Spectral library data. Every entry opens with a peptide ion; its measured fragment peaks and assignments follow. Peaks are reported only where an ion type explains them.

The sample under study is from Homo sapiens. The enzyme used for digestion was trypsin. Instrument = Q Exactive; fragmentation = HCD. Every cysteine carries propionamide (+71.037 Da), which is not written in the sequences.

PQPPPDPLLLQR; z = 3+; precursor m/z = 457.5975
Mz 407.192 Int 100 = int PPPD | Mz 529.346 Int 90 = y4 | Mz 175.119 Int 46 = y1 | Mz 416.261 Int 37 = y3 | Mz 642.431 Int 29 = y5 | Mz 739.485 Int 28 = y6 |
Mz 420.224 Int 27 = b4 | Mz 632.303 Int 26 = b6 | Mz 101.071 Int 24 = immonium Q | Mz 310.139 Int 23 = int PPD | Mz 226.118 Int 18 = b2 | Mz 303.178 Int 12 = y2 |
Mz 370.247 Int 11 = y6++ | Mz 286.151 Int 10 = y2-NH3
Probability: 99%